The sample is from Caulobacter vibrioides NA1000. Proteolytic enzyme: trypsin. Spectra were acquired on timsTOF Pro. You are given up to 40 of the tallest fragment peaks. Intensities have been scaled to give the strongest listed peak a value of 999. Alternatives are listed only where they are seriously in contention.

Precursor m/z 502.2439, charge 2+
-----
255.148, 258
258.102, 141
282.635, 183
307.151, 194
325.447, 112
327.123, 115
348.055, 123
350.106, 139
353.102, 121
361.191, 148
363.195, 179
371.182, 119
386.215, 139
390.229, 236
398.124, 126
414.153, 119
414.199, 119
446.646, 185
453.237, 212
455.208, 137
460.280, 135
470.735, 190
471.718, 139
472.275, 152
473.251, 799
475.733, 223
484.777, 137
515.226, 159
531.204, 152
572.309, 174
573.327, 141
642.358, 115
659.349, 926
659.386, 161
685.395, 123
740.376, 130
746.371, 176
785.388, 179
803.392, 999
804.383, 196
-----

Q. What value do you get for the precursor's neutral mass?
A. 1002.473 Da = 2 × (m/z − 1.00728).

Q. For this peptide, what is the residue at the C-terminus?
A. Arginine, R.

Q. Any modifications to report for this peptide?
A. The answer is no.

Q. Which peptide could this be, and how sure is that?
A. AEGSSVSNPR 0.99

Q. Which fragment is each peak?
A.
| m/z | ion |
|---|---|
| 386.215 | y3 |
| 473.251 | y4 |
| 572.309 | y5 |
| 659.349 | y6 |
| 746.371 | y7 |
| 803.392 | y8 |
| 258.102 | b3 |
| 255.148 | y2-NH3 |
| 785.388 | y8-H2O |
| 327.123 | b4-H2O |
| 414.153 | b5-H2O |

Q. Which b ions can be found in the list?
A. b3.

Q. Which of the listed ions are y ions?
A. y3, y4, y5, y6, y7 and y8.

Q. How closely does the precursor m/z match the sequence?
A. The m/z calculates to 502.2438, so the error is +0.2 ppm.

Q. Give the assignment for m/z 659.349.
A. The annotation at m/z 659.349 is y6, which stands for the last 6 residues (SVSNPR), charge 1+.